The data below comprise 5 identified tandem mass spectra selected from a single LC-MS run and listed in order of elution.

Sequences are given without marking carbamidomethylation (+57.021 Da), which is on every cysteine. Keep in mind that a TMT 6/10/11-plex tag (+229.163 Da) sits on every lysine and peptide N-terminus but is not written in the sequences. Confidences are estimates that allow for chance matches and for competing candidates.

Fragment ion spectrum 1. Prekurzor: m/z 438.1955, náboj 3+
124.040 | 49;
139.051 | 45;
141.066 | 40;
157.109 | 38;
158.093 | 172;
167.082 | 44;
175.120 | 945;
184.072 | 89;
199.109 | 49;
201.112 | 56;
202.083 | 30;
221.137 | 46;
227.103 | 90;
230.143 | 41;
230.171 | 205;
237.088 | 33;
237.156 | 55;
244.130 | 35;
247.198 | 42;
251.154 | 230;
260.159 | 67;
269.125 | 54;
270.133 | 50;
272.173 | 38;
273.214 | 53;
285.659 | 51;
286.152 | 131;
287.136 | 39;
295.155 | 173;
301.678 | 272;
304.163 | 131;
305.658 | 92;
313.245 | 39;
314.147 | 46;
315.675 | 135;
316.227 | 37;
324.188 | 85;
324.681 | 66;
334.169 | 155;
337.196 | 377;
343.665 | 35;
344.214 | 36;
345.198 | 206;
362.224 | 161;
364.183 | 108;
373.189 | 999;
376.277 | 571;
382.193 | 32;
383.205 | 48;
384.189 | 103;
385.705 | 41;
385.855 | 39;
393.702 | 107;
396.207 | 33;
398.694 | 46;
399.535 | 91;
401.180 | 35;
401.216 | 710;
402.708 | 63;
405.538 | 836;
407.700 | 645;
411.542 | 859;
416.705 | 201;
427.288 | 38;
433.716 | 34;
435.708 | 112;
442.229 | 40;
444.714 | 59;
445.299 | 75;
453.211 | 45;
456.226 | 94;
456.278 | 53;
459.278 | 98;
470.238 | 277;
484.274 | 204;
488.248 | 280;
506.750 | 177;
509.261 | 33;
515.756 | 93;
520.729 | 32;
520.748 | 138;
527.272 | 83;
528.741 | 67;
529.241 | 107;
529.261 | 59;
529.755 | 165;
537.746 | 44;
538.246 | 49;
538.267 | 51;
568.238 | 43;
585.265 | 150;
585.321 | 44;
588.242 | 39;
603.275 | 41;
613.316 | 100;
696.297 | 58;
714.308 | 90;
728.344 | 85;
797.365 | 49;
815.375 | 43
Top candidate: DREDS(ph)PER
ID confidence: almost certain, 99%
Fragment ions: 157.109 y1-H2O, 158.093 y1-NH3, 175.120 y1, 199.109 internal PE-CO, 201.112 y3++, 227.103 internal PE, 230.171 whole tag, 251.154 b2++, 286.152 y2-H2O, 287.136 y2-NH3, 304.163 y2, 315.675 b3++, 345.198 b1, 364.183 b4-H2O++, 373.189 b4++, 383.205 y3-H2O, 384.189 y3-NH3, 401.180 internal RED, 401.216 y3, 405.538 precursor-H3PO4+++, 407.700 b5-H3PO4++, 435.708 y7-H3PO4++, 456.226 b6-H3PO4++, 470.238 y4-H3PO4, 484.274 b2-NH3, 520.748 b7-H3PO4++, 585.265 y5-H3PO4, 613.316 b3-NH3, 714.308 y6-H3PO4, 728.344 b4-NH3

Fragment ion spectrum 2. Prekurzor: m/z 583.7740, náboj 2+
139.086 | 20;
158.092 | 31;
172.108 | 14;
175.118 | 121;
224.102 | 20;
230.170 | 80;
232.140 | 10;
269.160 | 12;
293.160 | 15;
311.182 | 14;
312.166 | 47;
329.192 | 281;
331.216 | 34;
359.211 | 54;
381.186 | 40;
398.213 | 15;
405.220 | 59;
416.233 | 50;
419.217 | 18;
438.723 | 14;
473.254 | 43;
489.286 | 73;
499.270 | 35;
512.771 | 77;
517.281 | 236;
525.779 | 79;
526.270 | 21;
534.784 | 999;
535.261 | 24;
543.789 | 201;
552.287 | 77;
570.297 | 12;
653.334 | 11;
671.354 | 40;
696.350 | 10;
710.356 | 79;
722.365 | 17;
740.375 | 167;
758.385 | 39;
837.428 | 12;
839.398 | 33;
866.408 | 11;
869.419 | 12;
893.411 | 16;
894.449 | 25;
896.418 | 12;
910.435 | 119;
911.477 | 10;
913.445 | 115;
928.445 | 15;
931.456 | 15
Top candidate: EGTPGS(ph)PGR
ID confidence: almost certain, 99%
Fragment ions: 158.092 y1-NH3, 175.118 y1, 230.170 whole tag, 232.140 y2, 311.182 y3-H2O, 312.166 y3-NH3, 329.192 y3, 331.216 a1, 359.211 b1, 398.213 y4-H3PO4, 416.233 b2, 489.286 a3, 499.270 b3-H2O, 517.281 b3, 534.784 precursor-H3PO4++, 552.287 y6-H3PO4, 671.354 b5, 710.356 y8-H3PO4, 740.375 b6-H3PO4, 837.428 b7-H3PO4, 894.449 b8-H3PO4

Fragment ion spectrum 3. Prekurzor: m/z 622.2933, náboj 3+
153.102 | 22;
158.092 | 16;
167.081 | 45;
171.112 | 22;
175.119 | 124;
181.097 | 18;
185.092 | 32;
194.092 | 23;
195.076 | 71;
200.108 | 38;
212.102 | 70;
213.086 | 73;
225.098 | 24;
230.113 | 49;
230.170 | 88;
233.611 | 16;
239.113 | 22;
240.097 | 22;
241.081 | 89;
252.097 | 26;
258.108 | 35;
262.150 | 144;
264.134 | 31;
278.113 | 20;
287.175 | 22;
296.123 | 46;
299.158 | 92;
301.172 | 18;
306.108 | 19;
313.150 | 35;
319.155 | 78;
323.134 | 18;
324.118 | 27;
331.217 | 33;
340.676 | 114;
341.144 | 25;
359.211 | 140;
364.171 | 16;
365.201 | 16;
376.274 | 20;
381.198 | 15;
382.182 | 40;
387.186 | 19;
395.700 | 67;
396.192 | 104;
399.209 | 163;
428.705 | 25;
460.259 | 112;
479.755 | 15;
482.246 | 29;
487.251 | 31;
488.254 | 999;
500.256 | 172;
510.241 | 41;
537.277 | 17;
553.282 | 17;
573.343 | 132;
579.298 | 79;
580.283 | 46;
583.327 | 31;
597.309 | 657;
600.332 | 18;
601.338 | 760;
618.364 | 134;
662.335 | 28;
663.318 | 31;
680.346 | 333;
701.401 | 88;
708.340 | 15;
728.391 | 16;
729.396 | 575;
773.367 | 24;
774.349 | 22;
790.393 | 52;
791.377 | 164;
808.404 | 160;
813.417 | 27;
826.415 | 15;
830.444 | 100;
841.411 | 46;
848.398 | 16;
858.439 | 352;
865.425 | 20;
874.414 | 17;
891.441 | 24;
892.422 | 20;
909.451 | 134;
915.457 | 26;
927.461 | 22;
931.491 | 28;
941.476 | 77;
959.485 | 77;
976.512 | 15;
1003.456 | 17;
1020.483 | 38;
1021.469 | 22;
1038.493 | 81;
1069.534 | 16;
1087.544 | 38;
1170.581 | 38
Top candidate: EEIQETQT(ph)PTHSR
ID confidence: almost certain, 99%
Fragment ions: 158.092 y1-NH3, 175.119 y1, 200.108 y3++, 212.102 internal TQ-H2O, 225.098 internal HS, 230.113 internal TQ, 230.170 whole tag, 239.113 internal TH, 240.097 internal QE-H2O, 258.108 internal QE, 262.150 y2, 299.158 y5++, 331.217 a1, 340.676 y6-H3PO4++, 359.211 b1, 381.198 y3-H2O, 382.182 y3-NH3, 399.209 y3, 460.259 a2, 482.246 y4-H2O, 488.254 b2, 500.256 y4, 573.343 a3, 579.298 y5-H2O, 580.283 y5-NH3, 583.327 b3-H2O, 597.309 y5, 601.338 b3, 680.346 y6-H3PO4, 701.401 a4, 729.396 b4, 808.404 y7-H3PO4, 830.444 a5, 841.411 b5-NH3, 858.439 b5, 909.451 y8-H3PO4, 931.491 a6, 941.476 b6-H2O, 959.485 b6, 1038.493 y9-H3PO4, 1069.534 b7-H2O, 1087.544 b7, 1170.581 b8-H3PO4

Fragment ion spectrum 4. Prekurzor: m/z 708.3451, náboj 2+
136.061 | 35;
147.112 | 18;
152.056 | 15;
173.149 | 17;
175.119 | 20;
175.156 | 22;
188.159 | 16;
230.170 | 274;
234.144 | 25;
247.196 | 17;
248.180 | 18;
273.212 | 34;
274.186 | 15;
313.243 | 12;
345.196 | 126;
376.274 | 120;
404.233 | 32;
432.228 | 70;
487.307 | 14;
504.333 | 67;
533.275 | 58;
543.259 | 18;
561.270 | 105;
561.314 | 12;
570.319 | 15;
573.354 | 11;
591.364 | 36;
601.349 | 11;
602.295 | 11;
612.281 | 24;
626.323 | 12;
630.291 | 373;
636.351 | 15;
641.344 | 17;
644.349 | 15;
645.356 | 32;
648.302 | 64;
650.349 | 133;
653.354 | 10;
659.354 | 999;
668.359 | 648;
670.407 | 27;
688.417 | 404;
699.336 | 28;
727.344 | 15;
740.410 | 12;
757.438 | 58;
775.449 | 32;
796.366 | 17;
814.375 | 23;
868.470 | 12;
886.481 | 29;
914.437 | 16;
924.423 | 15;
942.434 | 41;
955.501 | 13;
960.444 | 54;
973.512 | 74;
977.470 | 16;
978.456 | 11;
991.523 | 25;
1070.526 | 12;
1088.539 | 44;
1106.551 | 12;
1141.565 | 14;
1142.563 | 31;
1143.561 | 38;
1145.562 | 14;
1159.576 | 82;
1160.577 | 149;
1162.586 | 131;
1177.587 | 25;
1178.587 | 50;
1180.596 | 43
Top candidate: DSES(ph)PSQK
ID confidence: almost certain, 99%
Fragment ions: 230.170 whole tag, 345.196 b1, 376.274 y1, 404.233 a2, 432.228 b2, 487.307 y2-NH3, 504.333 y2, 533.275 a3, 543.259 b3-H2O, 561.270 b3, 573.354 y3-H2O, 591.364 y3, 630.291 b4-H3PO4, 659.354 precursor-H3PO4++, 670.407 y4-H2O, 688.417 y4, 699.336 precursor-H2O++, 727.344 b5-H3PO4, 757.438 y5-H3PO4, 814.375 b6-H3PO4, 886.481 y6-H3PO4, 942.434 b7-H3PO4, 973.512 y7-H3PO4

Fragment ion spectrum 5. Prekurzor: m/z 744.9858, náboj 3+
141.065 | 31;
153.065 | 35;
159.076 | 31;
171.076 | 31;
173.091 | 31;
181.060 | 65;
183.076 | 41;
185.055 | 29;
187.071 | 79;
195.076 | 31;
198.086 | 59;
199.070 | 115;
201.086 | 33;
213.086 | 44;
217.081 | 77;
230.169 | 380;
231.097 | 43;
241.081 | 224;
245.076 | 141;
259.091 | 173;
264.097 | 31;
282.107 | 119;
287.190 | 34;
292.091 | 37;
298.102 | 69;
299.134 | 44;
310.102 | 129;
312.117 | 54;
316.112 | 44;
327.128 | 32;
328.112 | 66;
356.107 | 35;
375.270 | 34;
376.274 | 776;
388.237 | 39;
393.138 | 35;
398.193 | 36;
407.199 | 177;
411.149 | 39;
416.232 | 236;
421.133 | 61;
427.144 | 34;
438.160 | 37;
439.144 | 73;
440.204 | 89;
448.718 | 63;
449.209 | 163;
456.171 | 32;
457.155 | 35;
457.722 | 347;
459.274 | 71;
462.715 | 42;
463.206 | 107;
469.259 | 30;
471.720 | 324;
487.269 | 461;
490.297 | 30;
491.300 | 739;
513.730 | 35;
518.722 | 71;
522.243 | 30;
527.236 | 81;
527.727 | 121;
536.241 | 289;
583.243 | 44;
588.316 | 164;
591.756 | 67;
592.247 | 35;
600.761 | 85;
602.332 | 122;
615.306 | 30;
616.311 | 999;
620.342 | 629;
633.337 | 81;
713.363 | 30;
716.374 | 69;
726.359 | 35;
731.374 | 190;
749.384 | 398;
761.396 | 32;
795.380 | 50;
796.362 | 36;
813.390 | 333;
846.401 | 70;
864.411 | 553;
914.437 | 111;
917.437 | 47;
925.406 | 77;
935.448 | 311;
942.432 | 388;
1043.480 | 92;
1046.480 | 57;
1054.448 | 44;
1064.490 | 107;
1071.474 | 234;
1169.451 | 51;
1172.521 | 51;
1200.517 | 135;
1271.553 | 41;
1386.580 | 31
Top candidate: GEAEQS(ph)EEEADEEDK
ID confidence: almost certain, 99%
Fragment ions: 159.076 internal AD-CO, 173.091 internal EA-CO, 183.076 internal EA-H2O, 187.071 internal AD, 201.086 internal EA, 217.081 internal DE-CO, 230.169 whole tag, 231.097 internal EE-CO, 241.081 internal EE-H2O, 245.076 internal DE, 259.091 internal EE, 287.190 b1, 298.102 internal EAD-H2O, 316.112 internal EAD, 376.274 y1, 388.237 a2, 416.232 b2, 459.274 a3, 469.259 b3-H2O, 487.269 b3, 491.300 y2, 588.316 a4, 602.332 y3-H2O, 616.311 b4, 620.342 y3, 726.359 b5-H2O, 731.374 y4-H2O, 749.384 y4, 813.390 b6-H3PO4, 846.401 y5-H2O, 864.411 y5, 917.437 y6-H2O, 935.448 y6, 942.432 b7-H3PO4, 1046.480 y7-H2O, 1064.490 y7, 1071.474 b8-H3PO4, 1169.451 b8, 1200.517 b9-H3PO4, 1271.553 b10-H3PO4, 1386.580 b11-H3PO4

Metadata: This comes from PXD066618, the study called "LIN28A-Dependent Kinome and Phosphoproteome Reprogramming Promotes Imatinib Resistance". The sample derives from Homo sapiens. The study compares the proteome and phosphoproteome of the K562 chronic myeloid leukemia cell line with an imatinib-resistant derivative (ImR), cultured with or without imatinib, to find mediators of tyrosine kinase inhibitor resistance. Further TMT plexes compare ImR cells with LIN28A shRNA knockdown against scrambled control, and K562 cells overexpressing LIN28A against empty vector. Each run is a high-pH fraction of one multiplexed TMT-11plex pool, so conditions are mixed within each run. Sample conditions: material: cells; medium: IMDM with GlutaMAX and 10% fetal bovine serum; extract: pSer/pThr phosphopeptides (Ti4+-IMAC). Peptides were produced with trypsin as the protease. Acquisition: HCD on Q Exactive Plus.